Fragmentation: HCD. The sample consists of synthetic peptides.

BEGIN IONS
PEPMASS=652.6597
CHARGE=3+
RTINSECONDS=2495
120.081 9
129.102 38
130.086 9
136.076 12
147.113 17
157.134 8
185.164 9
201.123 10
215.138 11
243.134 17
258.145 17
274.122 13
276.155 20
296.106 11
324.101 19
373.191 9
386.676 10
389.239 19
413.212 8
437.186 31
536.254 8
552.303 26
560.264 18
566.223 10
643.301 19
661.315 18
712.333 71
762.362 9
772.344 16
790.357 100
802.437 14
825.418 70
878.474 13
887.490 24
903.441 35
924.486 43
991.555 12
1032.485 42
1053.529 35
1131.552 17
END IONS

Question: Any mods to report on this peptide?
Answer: Yes, it is modified: carbamidomethylation on C13.

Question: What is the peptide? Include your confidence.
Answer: KAGSSETEIEVIC(cam)YIEK, secure

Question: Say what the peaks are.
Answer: {"b3-H2O²⁺": 120.081, "y1-H2O": 129.102, "y1-NH3": 130.086, "imm(Y)": 136.076, "y1": 147.113, "internal EI-CO": 215.138, "internal EI": 243.134, "y2-H2O": 258.145, "internal IC(cam)": 274.122, "y2": 276.155, "internal C(cam)Y-CO": 296.106, "internal C(cam)Y": 324.101, "internal VIC(cam)": 373.191, "b8-H2O²⁺": 386.676, "y3": 389.239, "y6²⁺": 413.212, "internal IC(cam)Y": 437.186, "internal VIC(cam)Y": 536.254, "y4": 552.303, "b6": 560.264, "b7-H2O": 643.301, "b7": 661.315, "y5": 712.333, "a8": 762.362, "b8-H2O": 772.344, "b8": 790.357, "y6": 825.418, "b9": 903.441, "y7": 924.486, "b10": 1032.485, "y8": 1053.529, "b11": 1131.552}

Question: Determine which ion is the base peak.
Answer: The ion b8 gives the peak at m/z 790.357; it corresponds to the first 8 residues (KAGSSETE), charge 1+.

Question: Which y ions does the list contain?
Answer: y1, y2, y3, y4, y5, y6, y7 and y8.

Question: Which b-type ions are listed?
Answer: b6, b7, b8, b9, b10 and b11.